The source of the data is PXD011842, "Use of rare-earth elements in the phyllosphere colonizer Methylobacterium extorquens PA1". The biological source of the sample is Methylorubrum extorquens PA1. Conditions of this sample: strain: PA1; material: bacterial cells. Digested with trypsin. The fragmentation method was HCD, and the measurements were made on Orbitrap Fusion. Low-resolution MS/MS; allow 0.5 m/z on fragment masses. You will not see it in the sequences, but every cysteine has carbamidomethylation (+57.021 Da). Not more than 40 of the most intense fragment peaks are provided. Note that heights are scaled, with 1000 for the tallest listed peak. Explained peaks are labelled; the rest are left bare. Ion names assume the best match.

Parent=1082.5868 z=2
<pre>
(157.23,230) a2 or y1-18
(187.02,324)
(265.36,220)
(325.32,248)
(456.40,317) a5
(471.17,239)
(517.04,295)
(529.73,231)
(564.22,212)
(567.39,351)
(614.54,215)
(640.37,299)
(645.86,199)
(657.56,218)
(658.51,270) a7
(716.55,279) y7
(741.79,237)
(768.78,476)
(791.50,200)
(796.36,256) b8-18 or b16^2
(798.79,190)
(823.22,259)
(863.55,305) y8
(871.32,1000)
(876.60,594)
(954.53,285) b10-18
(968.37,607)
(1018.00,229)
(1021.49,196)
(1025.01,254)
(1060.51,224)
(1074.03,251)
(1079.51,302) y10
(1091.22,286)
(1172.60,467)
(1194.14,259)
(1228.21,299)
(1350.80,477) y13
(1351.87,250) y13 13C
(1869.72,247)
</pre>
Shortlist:
- ALLSVSDKTGLTDFAAALSQR (good)
Modifications: none
Calculated monoisotopic mass: 2163.1535 Da
Bonds covered: 4 of 20
Protein: Bifunctional purine biosynthesis protein PurH (purH, A0AAX3W8S3)
Residues: 11-31
Residues the ladder does not order: A1-K8, T9-L11, T12-D13, A15-R21